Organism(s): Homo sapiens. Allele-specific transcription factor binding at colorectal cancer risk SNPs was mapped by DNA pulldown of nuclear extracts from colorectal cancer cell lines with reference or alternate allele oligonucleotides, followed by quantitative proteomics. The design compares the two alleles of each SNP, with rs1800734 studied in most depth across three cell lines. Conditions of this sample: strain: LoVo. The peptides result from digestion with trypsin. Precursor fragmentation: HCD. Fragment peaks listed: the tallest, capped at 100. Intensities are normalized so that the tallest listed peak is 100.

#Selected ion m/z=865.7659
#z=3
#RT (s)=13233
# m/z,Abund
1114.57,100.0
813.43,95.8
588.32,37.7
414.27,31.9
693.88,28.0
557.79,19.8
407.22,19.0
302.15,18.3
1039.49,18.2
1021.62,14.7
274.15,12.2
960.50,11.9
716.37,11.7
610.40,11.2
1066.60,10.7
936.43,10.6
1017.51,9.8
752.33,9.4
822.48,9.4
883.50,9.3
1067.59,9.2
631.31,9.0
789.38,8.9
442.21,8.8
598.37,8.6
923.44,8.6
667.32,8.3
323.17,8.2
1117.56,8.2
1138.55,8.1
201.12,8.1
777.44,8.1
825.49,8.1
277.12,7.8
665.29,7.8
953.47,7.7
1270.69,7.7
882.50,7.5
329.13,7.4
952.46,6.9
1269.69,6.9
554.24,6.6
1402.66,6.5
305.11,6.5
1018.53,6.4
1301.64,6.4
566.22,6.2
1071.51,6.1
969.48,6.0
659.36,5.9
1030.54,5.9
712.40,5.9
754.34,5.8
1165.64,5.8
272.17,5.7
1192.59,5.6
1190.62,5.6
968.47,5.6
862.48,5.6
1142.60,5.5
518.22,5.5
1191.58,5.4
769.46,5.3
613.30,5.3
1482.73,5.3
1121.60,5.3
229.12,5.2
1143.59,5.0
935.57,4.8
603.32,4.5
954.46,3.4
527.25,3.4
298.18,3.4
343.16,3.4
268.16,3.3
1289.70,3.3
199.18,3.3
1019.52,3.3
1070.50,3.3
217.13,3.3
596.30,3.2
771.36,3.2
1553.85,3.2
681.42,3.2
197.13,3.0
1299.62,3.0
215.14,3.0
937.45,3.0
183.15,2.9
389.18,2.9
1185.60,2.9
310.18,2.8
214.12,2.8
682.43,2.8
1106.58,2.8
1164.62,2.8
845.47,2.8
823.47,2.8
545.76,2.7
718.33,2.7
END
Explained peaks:
y5 588.32
y6 +A 659.36
y7 +G 716.37
y8 +P 813.43
y8++ 407.22
y9 +F 960.50
y10 +G 1017.51
y11 +P 1114.57
y11++ 557.79
b3 +GPF 302.15
b4 +S 389.18
b5 +E 518.22
b6 +I 631.31
b7 +S 718.33
b8 +A 789.38
y21-H2O++ 1138.55
b6-H2O 613.30
b8-H2O 771.36
b10-NH3++ 545.76
a3 274.15
internal IS 201.12
internal LPG 268.16
internal PGAP 323.17
internal APC(cam) 329.13
internal PC(cam)AI 442.21
Ranking:
1. GPFSEISAFK(carb)TC(cam)LPGFPGAPC(cam)AIK, almost certain, 99%
Molecular formula: C118H179N29O33S2; Precursor mass error: +3.7 ppm; Cleavages seen: 13 of 23; From protein: Host cell factor 1 (HCFC1, P51610); Residues: 1875-1898